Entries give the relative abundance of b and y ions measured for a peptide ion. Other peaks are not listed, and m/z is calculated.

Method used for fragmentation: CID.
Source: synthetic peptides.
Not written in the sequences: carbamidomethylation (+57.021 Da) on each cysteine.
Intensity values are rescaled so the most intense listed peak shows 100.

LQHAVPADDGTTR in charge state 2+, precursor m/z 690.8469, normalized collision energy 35
832.3795/100%[y8] 570.2756/57%[y11 2+] 549.2627/52%[y5] 931.4479/23%[y9] 1002.4850/15%[y10]
450.2459/11%[b4] 379.2088/7%[b3] 434.2358/6%[y4] 1139.5439/6%[y11] 947.4581/3%[b9]
466.2276/1%[y9 2+] 664.2897/1%[y6] 735.3268/1%[y7]

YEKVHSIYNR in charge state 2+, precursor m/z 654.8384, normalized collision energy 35
789.4002/100%[y6] 508.7854/54%[y8 2+] 520.2766/44%[b4] 888.4686/43%[y7] 452.2252/16%[y3]
565.3093/13%[y4] 573.3067/10%[y9 2+] 421.2082/8%[b3] 1016.5636/8%[y8] 395.2037/7%[y6 2+]
857.4516/6%[b7] 293.1132/5%[b2] 744.3675/5%[b6] 1134.5579/4%[b9] 444.7379/3%[y7 2+]
289.1619/2%[y2] 1020.5149/2%[b8]

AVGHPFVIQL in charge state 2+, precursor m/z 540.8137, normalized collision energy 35
475.2664/100%[b9 2+] 821.4669/28%[b8] 708.3828/20%[b7] 411.2371/10%[b8 2+] 260.1605/9%[y2]
373.2445/9%[y3] 949.5254/7%[b9] 455.7609/4%[y8 2+] 365.1932/3%[b4] 910.5145/3%[y8]
716.4341/2%[y6] 505.2951/1%[y9 2+] 609.3143/1%[b6]

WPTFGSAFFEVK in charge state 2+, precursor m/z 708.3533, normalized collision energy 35
615.3137/100%[y11 2+] 884.4512/93%[y8] 1031.5197/75%[y9] 1132.5674/68%[y10] 676.3090/57%[b6]
589.2769/44%[b5] 669.3607/31%[y5] 827.4298/31%[y7] 1229.6201/30%[y11] 740.3978/25%[y6]
1170.5255/24%[b10] 532.2554/20%[b4] 375.2238/18%[y3] 385.1870/16%[b3] 522.2922/16%[y4]
894.4145/15%[b8] 246.1812/14%[y2] 1269.5939/14%[b11] 284.1393/13%[b2] 516.2635/10%[y9 2+]
566.7873/9%[y10 2+] 1041.4829/9%[b9] 370.7025/5%[y6 2+] 747.3461/5%[b7] 442.7292/3%[y8 2+]
414.2185/2%[y7 2+]

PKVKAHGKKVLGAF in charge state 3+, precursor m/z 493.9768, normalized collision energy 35
627.8877/100%[y12 2+] 657.9221/86%[b13 2+] 691.9352/32%[y13 2+] 478.7874/22%[y9 2+] 593.8928/15%[b11 2+]
166.0863/13%[y1] 226.1550/12%[b2] 578.3535/11%[y11 2+] 410.2580/10%[y8 2+] 514.3060/10%[y10 2+]
622.4035/10%[b12 2+] 819.5087/8%[y8] 537.3508/7%[b10 2+] 325.2234/6%[b3] 661.4144/6%[b6]
331.2108/5%[b6 2+] 423.7690/5%[b8 2+] 487.8165/5%[b9 2+] 453.3184/4%[b4] 506.2973/4%[y5]
634.3923/4%[y6] 237.1234/3%[y2] 407.2289/3%[y4] 381.7473/2%[y7 2+] 524.3555/2%[b5]
762.4872/2%[y7] 956.5676/2%[y9] 1027.6047/2%[y10] 227.1628/1%[b4 2+] 317.6998/1%[y6 2+]
359.7216/1%[b7 2+] 846.5308/1%[b8]

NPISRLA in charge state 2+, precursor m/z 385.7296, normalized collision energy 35
328.7081/100%[y6 2+] 446.2722/63%[y4] 559.3562/35%[y5] 325.1870/29%[b3] 341.2057/20%[b6 2+]
280.1818/18%[y5 2+] 212.1030/13%[b2] 359.2401/12%[y3] 203.1390/7%[y2] 568.3202/7%[b5]
284.6637/6%[b5 2+] 412.2191/4%[b4] 656.4090/2%[y6] 681.4042/2%[b6]

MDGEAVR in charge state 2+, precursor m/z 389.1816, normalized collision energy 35
531.2885/100%[y5] 646.3155/67%[y6] 247.0747/48%[b2] 345.2245/29%[y3] 175.1190/22%[y1]
433.1388/10%[b4] 274.1874/8%[y2] 304.0962/8%[b3] 474.2671/8%[y4] 603.2443/6%[b6]
504.1759/3%[b5] 323.6614/2%[y6 2+]

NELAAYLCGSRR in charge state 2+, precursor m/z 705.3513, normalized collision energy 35
583.8086/100%[y10 2+] 618.2955/53%[b11 2+] 357.1768/51%[b3] 1235.5837/43%[b11] 244.0928/24%[b2]
648.3299/24%[y11 2+] 662.3144/24%[b6] 527.2665/18%[y9 2+] 1053.5259/18%[y9] 635.3042/15%[y5]
982.4887/14%[y8] 491.7480/13%[y8 2+] 499.2511/12%[b5] 475.2736/11%[y4] 456.2294/10%[y7 2+]
428.2140/9%[b4] 911.4516/7%[y7] 992.4506/7%[b9] 935.4291/6%[b8] 748.3882/5%[y6]
775.3985/5%[b7] 331.2201/4%[y2] 374.6978/4%[y6 2+] 1166.6099/3%[y10] 418.2521/2%[y3]
1079.4827/2%[b10]

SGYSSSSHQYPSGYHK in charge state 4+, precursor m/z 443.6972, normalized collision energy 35
543.2427/100%[y14 3+] 488.8883/67%[y13 3+] 689.3127/19%[y12 2+] 562.2499/14%[y15 3+] 732.8287/13%[y13 2+]
459.8776/11%[y12 3+] 645.7968/8%[y11 2+] 145.0608/6%[b2] 308.1241/5%[b3] 688.3413/5%[y6]
344.6743/4%[y6 2+] 430.8669/4%[y11 3+] 426.2060/3%[y7 2+] 504.2565/3%[y4] 591.2885/3%[y5]
602.2807/3%[y10 2+] 395.1561/2%[b4] 558.7647/2%[y9 2+]

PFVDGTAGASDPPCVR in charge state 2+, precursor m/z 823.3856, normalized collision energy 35
628.3235/100%[y5] 1018.4476/67%[b11] 958.4411/11%[y9] 1187.5474/8%[y12] 459.2238/6%[b4]
1029.4781/5%[y10] 688.3301/4%[b7] 743.3505/4%[y6] 1302.5743/4%[y13] 901.4196/3%[y8]
344.1969/2%[b3] 617.2930/2%[b6] 701.3250/2%[y14 2+] 774.8592/2%[y15 2+] 830.3825/2%[y7]
903.4207/2%[b10] 1130.5259/2%[y11] 1401.6427/2%[y14] 245.1284/1%[b2] 531.2708/1%[y4]
1471.6522/1%[b15]

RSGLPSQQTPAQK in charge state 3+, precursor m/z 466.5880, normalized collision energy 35
414.2459/100%[b4] 427.7276/100%[b8 2+] 672.3675/95%[y6] 544.3090/86%[y5] 443.2613/82%[y4]
626.3256/64%[b12 2+] 478.2514/59%[b9 2+] 363.6983/45%[b7 2+] 299.6690/32%[b6 2+] 598.3307/32%[b6]
400.7167/23%[y7 2+] 492.7591/23%[y9 2+] 444.2327/18%[y8 2+] 726.3893/18%[b7] 256.1530/14%[b5 2+]
336.6874/14%[y6 2+] 147.1128/9%[y1] 222.1343/9%[y4 2+] 272.6581/9%[y5 2+] 346.2085/5%[y3]
562.2964/5%[b11 2+]

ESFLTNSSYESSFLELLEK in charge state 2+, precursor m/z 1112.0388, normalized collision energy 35
1065.5826/100%[y9] 1194.6252/99%[y10] 1444.7206/84%[y12] 1357.6886/79%[y11] 1531.7527/71%[y13]
1645.7955/60%[y14] 1746.8433/60%[y15] 978.5506/54%[y8] 744.4502/43%[y6] 1004.0015/38%[y17 2+]
631.3661/33%[y5] 930.4673/30%[y16 2+] 891.5186/28%[y7] 502.3235/27%[y4] 389.2395/21%[y3]
1158.4950/17%[b10] 1029.4524/16%[b9] 1721.7540/15%[b15] 1834.8381/15%[b16] 873.9252/12%[y15 2+]
1592.7115/12%[b14] 1947.9222/11%[b17] 779.3570/10%[b7] 1047.5175/10%[y18 2+] 1245.5270/10%[b11]
1859.9272/9%[y16] 578.2820/7%[b5] 866.3890/6%[b8] 477.2344/5%[b4] 597.8163/5%[y10 2+]
692.3250/5%[b6] 1332.5590/5%[b12] 1479.6274/5%[b13] 364.1503/3%[b3] 533.2950/1%[y9 2+]
823.4014/1%[y14 2+]

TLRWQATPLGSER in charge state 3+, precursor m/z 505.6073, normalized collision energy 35
658.3519/100%[y6] 329.6796/99%[y6 2+] 429.2350/85%[b7 2+] 857.4628/34%[b7] 448.2150/25%[y4]
380.2034/12%[y7 2+] 378.7112/10%[b6 2+] 534.3035/10%[b9 2+] 561.2991/9%[y5] 650.8415/8%[y11 2+]
756.4152/6%[b6] 759.3995/6%[y7] 477.7614/5%[b8 2+] 343.1927/4%[b5 2+] 562.8142/4%[b10 2+]
391.1936/3%[y3] 415.7220/3%[y8 2+] 685.3780/3%[b5] 371.2401/2%[b3] 670.8515/2%[b12 2+]
830.4366/2%[y8] 175.1190/1%[y1]

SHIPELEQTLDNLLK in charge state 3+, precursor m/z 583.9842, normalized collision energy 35
802.4199/100%[b14 2+] 518.2589/68%[b9 2+] 602.3508/62%[y5] 715.4349/53%[y6] 745.8779/49%[b13 2+]
574.8010/47%[b10 2+] 816.4825/40%[y7] 403.7058/38%[b7 2+] 806.4043/38%[b7] 467.7351/36%[b8 2+]
472.7742/34%[y8 2+] 677.3617/26%[b6] 338.1823/21%[b3] 564.2776/17%[b5] 944.5411/13%[y8]
487.3239/11%[y4] 632.3144/11%[b11 2+] 225.0982/9%[b2] 260.1969/9%[y2] 339.1845/9%[b6 2+]
408.7449/9%[y7 2+] 689.3359/9%[b12 2+] 934.4629/9%[b8] 537.2955/6%[y9 2+] 373.2809/4%[y3]
706.8852/4%[y12 2+] 358.2211/2%[y6 2+] 1035.5105/2%[b9]